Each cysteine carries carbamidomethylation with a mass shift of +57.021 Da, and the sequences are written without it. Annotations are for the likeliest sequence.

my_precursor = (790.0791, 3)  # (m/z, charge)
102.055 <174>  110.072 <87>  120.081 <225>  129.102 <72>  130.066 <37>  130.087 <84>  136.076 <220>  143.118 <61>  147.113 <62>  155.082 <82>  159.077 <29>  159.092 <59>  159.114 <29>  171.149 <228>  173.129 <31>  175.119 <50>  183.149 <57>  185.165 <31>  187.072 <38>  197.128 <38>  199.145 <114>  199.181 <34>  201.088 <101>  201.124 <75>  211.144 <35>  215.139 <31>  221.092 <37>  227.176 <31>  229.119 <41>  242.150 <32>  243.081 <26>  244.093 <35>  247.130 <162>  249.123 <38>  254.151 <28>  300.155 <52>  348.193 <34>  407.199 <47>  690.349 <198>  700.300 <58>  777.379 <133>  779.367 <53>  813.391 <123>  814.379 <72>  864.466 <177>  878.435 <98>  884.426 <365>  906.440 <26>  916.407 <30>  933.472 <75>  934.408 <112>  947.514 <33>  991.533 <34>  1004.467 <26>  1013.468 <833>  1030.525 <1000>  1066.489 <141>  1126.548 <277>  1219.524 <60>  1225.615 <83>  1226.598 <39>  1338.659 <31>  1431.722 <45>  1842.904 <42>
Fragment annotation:
- 147.113: y1 +K
- 690.349: y6
- 777.379: y7 +S
- 933.472: y9 +GV
- 1030.525: y10 +P
- 700.300: b6
- 813.391: b7 +I
- 407.199: b7 2+
- 884.426: b8 +A
- 1013.468: b9 +E
- 1126.548: b10 +L
- 1225.615: b11 +V
- 129.102: y1-H2O
- 130.087: y1-NH3
- 947.514: y18-H2O 2+
- 155.082: PG internal
- 173.129: LS-CO internal
- 183.149: IP-CO internal
- 201.088: AE internal
- 201.124: LS internal
- 211.144: IP internal
- 229.119: DI internal
- 244.093: QD internal
- 249.123: FT internal
- 254.151: PGV internal
- 300.155: DIA internal
- 102.055: imm(E)
- 110.072: imm(H)
- 120.081: imm(F)
Proposed peptides: {"HFTAQDIAELVIPGVSPLSMDK": "very strong"}
Chemical formula: C106H170N26O33S; Error: +0.4 ppm; Bonds covered: 11 of 21; Protein: Protein kinase domain-containing protein (Tb10.70.6740, Q38CA8); Precursor neutral mass: 2367.215 Da

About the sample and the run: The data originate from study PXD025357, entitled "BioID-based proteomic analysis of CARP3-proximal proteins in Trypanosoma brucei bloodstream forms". Organism(s): Trypanosoma brucei. Recorded for this sample: material: cells; time: bloodstream form. Digestion was done with trypsin. The measurements were made on Q Exactive. Where isotope peaks gave a fragment's charge, it was converted to its singly charged m/z.